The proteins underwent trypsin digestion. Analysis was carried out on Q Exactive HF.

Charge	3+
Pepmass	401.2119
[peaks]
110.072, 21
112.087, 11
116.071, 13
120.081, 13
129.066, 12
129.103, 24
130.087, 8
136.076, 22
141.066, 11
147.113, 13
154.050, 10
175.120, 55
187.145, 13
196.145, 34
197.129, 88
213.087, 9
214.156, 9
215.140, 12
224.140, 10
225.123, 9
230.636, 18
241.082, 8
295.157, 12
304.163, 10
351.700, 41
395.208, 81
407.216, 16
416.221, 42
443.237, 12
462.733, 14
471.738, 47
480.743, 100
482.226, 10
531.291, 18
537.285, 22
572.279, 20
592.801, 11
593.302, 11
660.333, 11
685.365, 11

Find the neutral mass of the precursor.
1200.614 Da, i.e. (m/z − 1.00728) × 3.

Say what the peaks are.
175.120,y1
304.163,y2
230.636,y3^2
295.157,y4^2
351.700,y5^2
416.221,y6^2
480.743,y7^2
537.285,y8^2
443.237,y3-17
572.279,y4-17
685.365,y5-17
407.216,y6-18^2
471.738,y7-18^2
224.140,b2-18
225.123,b2-17
482.226,b4-18
214.156,a2
395.208,prec-18^3
112.087,immonium R-17

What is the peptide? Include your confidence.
{"QLEELERER": 0.99}